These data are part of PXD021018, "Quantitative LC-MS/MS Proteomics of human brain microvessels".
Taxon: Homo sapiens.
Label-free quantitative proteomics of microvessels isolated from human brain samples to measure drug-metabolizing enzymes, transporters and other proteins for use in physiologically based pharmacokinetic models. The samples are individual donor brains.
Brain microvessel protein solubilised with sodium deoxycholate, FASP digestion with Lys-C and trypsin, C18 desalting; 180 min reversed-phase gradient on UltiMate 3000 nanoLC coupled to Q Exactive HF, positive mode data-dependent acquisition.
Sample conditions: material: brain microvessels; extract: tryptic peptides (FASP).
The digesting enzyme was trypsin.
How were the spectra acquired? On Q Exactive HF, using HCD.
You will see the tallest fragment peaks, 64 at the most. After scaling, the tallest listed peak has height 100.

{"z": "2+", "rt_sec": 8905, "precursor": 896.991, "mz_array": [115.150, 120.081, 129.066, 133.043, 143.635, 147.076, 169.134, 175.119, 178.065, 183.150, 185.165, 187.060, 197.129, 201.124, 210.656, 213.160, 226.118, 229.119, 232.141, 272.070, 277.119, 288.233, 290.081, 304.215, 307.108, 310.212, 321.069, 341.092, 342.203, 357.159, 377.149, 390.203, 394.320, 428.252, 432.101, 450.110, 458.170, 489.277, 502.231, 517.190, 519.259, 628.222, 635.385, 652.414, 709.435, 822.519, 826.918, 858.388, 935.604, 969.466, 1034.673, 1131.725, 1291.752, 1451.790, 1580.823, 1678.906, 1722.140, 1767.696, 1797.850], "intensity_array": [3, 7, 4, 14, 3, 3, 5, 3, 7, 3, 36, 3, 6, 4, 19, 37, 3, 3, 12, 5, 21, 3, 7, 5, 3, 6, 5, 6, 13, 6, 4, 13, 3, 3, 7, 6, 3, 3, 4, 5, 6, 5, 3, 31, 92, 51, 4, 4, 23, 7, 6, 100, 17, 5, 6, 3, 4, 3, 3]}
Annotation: y1 175.12, y2 232.14, y6 652.41, y7 709.44, y8 822.52, y9 935.60, y10 1034.67, y11 1131.73, y12 1291.75, y13 1451.79, y14 1580.82, b2 213.16, b3 342.20, b4 502.23, b7 858.39, y6-NH3 635.39, a2 185.17, internal-PV-CO 169.13, internal-PV 197.13, internal-VE-CO 201.12, internal-VE 229.12, internal-EC[+57.0215]-H2O 272.07, internal-EC[+57.0215] 290.08, internal-PVL 310.21, internal-C[+57.0215]C[+57.0215] 321.07, internal-C[+57.0215]PV 357.16, internal-EC[+57.0215]C[+57.0215]-H2O 432.10, internal-EC[+57.0215]C[+57.0215] 450.11, internal-C[+57.0215]C[+57.0215]PV 517.19, Imm-C(cam) 133.04
Peptide candidates: {"IVEC[+57.0215]C[+57.0215]PVLLGPPLLGR": 0.99}
Modified residues: carbamidomethylation on C4 and carbamidomethylation on C5; Molecular formula: C80H137N21O21S2; Theoretical neutral mass: 1791.9739 Da; Matched intensity: 77%; Backbone bonds with an ion: 11 of 15; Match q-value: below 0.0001; From protein: Monocarboxylate transporter 1 (SLC16A1, P53985); Organism: Homo sapiens